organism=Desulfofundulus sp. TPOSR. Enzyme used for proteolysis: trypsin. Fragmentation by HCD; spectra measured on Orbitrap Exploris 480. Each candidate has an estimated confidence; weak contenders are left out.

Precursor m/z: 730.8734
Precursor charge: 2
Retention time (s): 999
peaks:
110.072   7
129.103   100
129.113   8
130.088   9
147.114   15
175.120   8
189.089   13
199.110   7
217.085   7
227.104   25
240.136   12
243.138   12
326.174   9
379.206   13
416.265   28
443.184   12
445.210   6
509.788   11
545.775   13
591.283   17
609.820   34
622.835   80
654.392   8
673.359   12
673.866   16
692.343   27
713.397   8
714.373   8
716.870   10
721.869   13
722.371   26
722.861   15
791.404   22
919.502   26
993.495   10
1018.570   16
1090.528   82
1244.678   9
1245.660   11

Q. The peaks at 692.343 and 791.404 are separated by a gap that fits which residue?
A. Gap: 99.061 | Match: valine (V) | Residue mass: 99.068

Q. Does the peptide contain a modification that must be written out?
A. The answer is no.

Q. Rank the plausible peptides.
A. DTPEVKVTPDTMK
Confidence: near certain

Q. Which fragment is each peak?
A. 147.114: y_1, 379.206: y_3, 591.283: y_5, 692.343: y_6, 791.404: y_7, 919.502: y_8, 1018.570: y_9, 509.788: y_9^2, 1244.678: y_11, 622.835: y_11^2, 673.359: y_12^2, 217.085: b_2, 443.184: b_4, 129.103: y_1-18, 130.088: y_1-17, 189.089: a_2, 721.869: precursor-18^2, 722.371: precursor-17^2, 326.174: int(PEV), 654.392: int(PEVKVT), 673.866: y_12^2 iso1